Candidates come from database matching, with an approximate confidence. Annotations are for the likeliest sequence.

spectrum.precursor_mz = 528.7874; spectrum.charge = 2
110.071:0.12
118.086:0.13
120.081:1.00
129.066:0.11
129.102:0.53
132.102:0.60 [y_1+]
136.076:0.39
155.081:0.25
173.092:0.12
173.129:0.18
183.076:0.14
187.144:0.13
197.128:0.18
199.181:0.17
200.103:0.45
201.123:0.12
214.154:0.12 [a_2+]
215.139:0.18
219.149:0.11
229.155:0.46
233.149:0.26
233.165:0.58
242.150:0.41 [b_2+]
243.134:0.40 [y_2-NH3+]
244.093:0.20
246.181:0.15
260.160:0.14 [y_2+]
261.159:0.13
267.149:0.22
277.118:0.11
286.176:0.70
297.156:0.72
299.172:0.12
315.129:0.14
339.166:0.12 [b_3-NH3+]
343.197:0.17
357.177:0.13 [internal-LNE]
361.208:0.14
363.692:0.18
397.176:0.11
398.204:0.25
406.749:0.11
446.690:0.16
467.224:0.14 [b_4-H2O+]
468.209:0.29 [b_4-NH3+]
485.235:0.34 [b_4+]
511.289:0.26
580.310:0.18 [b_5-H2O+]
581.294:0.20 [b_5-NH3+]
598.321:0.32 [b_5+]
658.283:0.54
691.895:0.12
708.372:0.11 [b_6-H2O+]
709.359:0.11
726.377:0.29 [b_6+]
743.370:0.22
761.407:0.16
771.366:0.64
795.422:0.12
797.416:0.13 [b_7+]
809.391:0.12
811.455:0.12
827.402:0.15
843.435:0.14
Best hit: QLNELQAQL, probability 0.85; NIQELQAQI, probability 0.10
The fragments do not clearly separate these candidates.
Formula: C45H77N13O16 | Theoretical neutral mass: 1055.5611 Da | Precursor mass error: -0.8 ppm | Explained intensity: 25% | Cleavages seen: 6 of 8 | Protein match: Nuclear mitotic apparatus protein 1 (NUMA1, Q14980) | Taxon: Homo sapiens | Order not fixed by the main ion series: Q1-L2, N3-E4

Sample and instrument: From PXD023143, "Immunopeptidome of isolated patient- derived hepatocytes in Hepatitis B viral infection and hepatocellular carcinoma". In terms of species, the sample is from Homo sapiens. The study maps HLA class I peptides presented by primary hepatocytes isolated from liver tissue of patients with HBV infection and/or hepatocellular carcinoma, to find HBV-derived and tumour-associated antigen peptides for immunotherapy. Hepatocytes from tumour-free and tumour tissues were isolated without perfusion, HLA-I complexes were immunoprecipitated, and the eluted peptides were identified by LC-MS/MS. Experimental condition: extract: HLA-I bound peptides (immunoprecipitation). Take into account that no protease digestion was applied to these peptides. Data were collected with HCD fragmentation on Orbitrap Fusion Lumos.